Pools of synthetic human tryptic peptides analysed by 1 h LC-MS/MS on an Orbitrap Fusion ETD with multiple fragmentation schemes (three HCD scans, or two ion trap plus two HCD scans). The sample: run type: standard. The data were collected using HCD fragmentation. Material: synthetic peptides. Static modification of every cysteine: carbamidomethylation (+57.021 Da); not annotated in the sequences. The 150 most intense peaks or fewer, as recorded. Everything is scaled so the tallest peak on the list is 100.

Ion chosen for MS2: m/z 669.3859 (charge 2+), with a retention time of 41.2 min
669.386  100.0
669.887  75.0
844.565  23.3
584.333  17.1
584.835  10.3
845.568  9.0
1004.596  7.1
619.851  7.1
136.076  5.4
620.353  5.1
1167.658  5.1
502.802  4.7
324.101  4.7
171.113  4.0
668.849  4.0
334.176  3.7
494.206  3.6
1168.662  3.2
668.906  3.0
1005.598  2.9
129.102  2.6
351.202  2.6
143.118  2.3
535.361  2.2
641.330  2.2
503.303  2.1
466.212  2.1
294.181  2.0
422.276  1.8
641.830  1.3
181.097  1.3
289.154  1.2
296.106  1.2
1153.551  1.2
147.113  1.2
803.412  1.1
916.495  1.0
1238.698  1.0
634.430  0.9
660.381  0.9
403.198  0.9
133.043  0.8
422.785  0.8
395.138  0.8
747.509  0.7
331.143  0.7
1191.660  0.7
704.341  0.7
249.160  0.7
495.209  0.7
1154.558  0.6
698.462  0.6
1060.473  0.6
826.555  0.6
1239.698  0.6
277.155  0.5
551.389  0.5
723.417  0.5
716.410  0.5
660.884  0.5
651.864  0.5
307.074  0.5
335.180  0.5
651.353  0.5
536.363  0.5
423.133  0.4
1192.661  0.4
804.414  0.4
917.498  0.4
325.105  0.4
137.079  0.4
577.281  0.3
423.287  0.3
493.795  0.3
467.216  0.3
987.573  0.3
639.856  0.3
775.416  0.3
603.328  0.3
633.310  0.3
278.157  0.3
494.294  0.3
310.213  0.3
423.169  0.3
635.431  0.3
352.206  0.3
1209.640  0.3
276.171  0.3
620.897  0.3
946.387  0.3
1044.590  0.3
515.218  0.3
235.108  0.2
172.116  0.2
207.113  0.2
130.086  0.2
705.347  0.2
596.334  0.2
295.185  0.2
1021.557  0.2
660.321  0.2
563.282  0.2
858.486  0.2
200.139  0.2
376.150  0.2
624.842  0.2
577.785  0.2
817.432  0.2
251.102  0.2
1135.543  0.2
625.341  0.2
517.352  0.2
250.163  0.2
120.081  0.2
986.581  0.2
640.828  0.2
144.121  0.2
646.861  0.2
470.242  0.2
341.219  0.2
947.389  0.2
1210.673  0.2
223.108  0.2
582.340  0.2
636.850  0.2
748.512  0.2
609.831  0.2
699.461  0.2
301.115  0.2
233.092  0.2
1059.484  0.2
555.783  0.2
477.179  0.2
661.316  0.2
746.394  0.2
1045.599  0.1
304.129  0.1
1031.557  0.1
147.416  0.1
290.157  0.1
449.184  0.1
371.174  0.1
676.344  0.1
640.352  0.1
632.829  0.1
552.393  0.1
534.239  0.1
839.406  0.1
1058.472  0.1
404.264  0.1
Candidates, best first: {"VAYCPLVLKFK": "99%"}
Precursor mass error: -0.3 ppm
Intensity explained: 91%
Cleavages seen: 10 of 10
Precursor neutral mass: 1336.757 Da
Order not fixed by the main ion series: none
Fragment ions: imm. F (120.08) | y1-H2O (129.10) | y1-NH3 (130.09) | imm. C(cam) (133.04) | imm. Y (136.08) | imm. Y iso1 (137.08) | a2 (143.12) | a2 iso1 (144.12) | y1 (147.11) | b2 (171.11) | b2 iso1 (172.12) | internal AY-CO (207.11) | internal AY (235.11) | y2-H2O (276.17) | y2-NH3 (277.16) | y2 (294.18) | y2 iso1 (295.19) | internal YC-CO (296.11) | internal PLV (310.21) | internal YC (324.10) | internal YC iso1 (325.11) | b3 (334.18) | b3 iso1 (335.18) | internal CPL (371.17) | internal AYC (395.14) | y3-H2O (404.26) | y3 (422.28) | y7++ (422.79) | y7++ iso1 (423.29) | a4 (466.21) | a4 iso1 (467.22) | internal CPLV (470.24) | b4 (494.21) | b4 iso1 (495.21) | y8++ (502.80) | y8++ iso1 (503.30) | y4-H2O (517.35) | internal YCPL (534.24) | y4 (535.36) | y4 iso1 (536.36) | internal PLVLK (551.39) | internal PLVLK iso1 (552.39) | y9++ (584.33) | y9++ iso1 (584.84) | b10++ (596.33) | y10++ (619.85) | y10++ iso1 (620.35) | y5 (634.43) | y5 iso1 (635.43) | parent-H2O++ (660.38) | parent-H2O++ iso1 (660.88) | parent++ (669.39) | parent++ iso1 (669.89) | a6 (676.34) | internal PLVLKF (698.46) | internal PLVLKF iso1 (699.46) | b6 (704.34) | b6 iso1 (705.35) | y6 (747.51) | y6 iso1 (748.51) | a7 (775.42) | b7 (803.41) | b7 iso1 (804.41) | y7 (844.57) | y7 iso1 (845.57) | b8 (916.50) | b8 iso1 (917.50) | y8-NH3 (987.57) | y8 (1004.60) | y8 iso1 (1005.60) | b9 (1044.59) | b9 iso1 (1045.60) | y9 (1167.66) | y9 iso1 (1168.66) | b10 (1191.66) | b10 iso1 (1192.66) | y10 (1238.70) | y10 iso1 (1239.70)